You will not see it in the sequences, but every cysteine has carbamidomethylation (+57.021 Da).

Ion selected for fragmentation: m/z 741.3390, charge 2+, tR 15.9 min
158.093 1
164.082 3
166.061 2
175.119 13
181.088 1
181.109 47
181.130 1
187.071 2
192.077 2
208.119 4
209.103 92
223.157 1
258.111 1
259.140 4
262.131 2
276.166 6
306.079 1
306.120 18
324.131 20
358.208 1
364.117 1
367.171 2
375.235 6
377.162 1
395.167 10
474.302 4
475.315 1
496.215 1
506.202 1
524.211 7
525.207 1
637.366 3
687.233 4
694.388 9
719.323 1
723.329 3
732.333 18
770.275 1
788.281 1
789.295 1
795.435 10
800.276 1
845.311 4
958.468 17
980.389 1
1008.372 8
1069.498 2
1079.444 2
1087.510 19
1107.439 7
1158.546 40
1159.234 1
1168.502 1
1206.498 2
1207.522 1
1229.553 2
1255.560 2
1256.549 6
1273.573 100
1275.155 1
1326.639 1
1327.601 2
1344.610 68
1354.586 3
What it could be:
1. HADAEM[+31.9898]TGYVVTR (90%)
Modifications: dioxidation on M6
Formula: C61H96N18O23S
Mass error: +1.2 ppm
Bonds covered: 12 of 12
From protein: Mitogen-activated protein kinase 13 (MAPK13, O15264)
Location: 174-186
Taxon: Homo sapiens
Peak labels:
| m/z | ion |
|---|---|
| 175.12 | y1 |
| 276.17 | y2 |
| 375.24 | y3 |
| 474.30 | y4 |
| 637.37 | y5 |
| 694.39 | y6 |
| 795.44 | y7 |
| 958.47 | y8 |
| 1087.51 | y9 |
| 1158.55 | y10 |
| 1273.57 | y11 |
| 1344.61 | y12 |
| 209.10 | b2 |
| 324.13 | b3 |
| 395.17 | b4 |
| 524.21 | b5 |
| 788.28 | b7 |
| 845.31 | b8 |
| 1008.37 | b9 |
| 1107.44 | b10 |
| 1206.50 | b11 |
| 158.09 | y1-NH3 |
| 259.14 | y2-NH3 |
| 358.21 | y3-NH3 |
| 1069.50 | y9-H2O |
| 1255.56 | y11-H2O |
| 1256.55 | y11-NH3 |
| 306.12 | b3-H2O |
| 506.20 | b5-H2O |
| 770.28 | b7-H2O |
| 181.11 | a2 |
| 367.17 | a4 |
| 496.22 | a5 |
| 1079.44 | a10 |
| 732.33 | parent-H2O++ |
| 187.07 | internal-AD |
| 258.11 | internal-ADA |
| 364.12 | internal-AEM[+31.9898] |

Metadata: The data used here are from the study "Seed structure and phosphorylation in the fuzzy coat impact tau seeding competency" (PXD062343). The sample under study is from Homo sapiens. The study asks how tau filament core structure and phosphorylation of the disordered fuzzy coat affect tau seeding in primary neurons and mice. For the proteomics part, tau was phosphorylated in vitro with single kinases (CK1 delta, GSK3 beta, SAPK4) or a combination of all three. Excised gel bands were analysed by LC-MS/MS to map phosphorylation sites against untreated tau, with one run per treatment. Experimental condition: treatment: GSK3 beta + SAPK4 (MAPK13) + CK1 delta kinases. The proteins had been digested by trypsin. Fragmentation: HCD; instrument: Orbitrap Exploris 480.